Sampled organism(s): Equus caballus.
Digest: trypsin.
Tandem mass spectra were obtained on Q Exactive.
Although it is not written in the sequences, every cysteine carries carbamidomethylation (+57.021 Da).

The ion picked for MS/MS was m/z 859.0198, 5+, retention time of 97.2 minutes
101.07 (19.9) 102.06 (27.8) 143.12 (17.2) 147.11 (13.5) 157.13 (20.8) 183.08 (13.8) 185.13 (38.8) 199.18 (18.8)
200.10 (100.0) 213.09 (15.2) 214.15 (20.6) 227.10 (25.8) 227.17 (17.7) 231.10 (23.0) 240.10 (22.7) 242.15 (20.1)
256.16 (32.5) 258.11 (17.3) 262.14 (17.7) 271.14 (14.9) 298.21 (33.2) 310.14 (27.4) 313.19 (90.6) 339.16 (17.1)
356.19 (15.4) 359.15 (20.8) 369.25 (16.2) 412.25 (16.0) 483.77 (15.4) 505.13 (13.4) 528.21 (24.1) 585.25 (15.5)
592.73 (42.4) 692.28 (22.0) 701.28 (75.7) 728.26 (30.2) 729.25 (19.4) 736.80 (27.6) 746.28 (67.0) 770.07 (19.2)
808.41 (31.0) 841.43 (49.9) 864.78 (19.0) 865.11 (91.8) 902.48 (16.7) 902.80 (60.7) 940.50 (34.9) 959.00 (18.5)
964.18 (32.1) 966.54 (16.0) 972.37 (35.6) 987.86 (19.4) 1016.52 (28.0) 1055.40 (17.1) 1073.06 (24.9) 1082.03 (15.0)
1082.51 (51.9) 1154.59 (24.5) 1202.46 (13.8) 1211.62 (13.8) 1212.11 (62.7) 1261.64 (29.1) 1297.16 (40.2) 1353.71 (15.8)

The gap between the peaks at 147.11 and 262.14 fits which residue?
A difference of 115.03 is observed; it matches aspartate (D), residue mass 115.03.

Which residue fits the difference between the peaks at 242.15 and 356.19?
They sit 114.04 apart, and that matches asparagine (N) (residue mass 114.04).

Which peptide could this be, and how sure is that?
QLNCDDPETEQAALLAVDYIN[+0.9840]SHIHQGYKHVLNQIDK 85% or QLNCDDPETEQAALLAVDYINSHIHQ[+0.9840]GYKHVLNQIDK 10%

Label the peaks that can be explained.
y1 147.11 | y2 262.14 | y8 966.54 | y8++ 483.77 | y16++ 959.00 | y17++ 1016.52 | y18++ 1073.06 | y19++ 1154.59 | y19+++ 770.07 | y20++ 1212.11 | y20+++ 808.41 | y21++ 1261.64 | y21+++ 841.43 | y22++ 1297.16 | y22+++ 865.11 | y23++ 1353.71 | y23+++ 902.80 | y24+++ 940.50 | y25+++ 964.18 | y26+++ 987.86 | b2 242.15 | b3 356.19 | b6 746.28 | b8 972.37 | b10 1202.46 | b3-NH3 339.16 | b6-H2O 728.26 | b6-NH3 729.25 | b9-H2O 1055.40 | a1 101.07 | a2 214.15 | internal-AL-CO 157.13 | internal-AL 185.13 | internal-LL-CO 199.18 | internal-QA 200.10 | internal-DP 213.09 | internal-PE 227.10 | internal-LL 227.17 | internal-ET 231.10 | internal-EQ-H2O 240.10 | internal-AAL 256.16 | internal-EQ 258.11 | internal-QAA 271.14 | internal-ALL 298.21 | internal-TEQ 359.15 | internal-AALL 369.25 | internal-NCDD 505.13 | internal-PETEQ 585.25 | Imm-E 102.06

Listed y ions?
y1, y2, y8, y16, y17, y18, y19, y20, y21, y22, y23, y24, y25 and y26.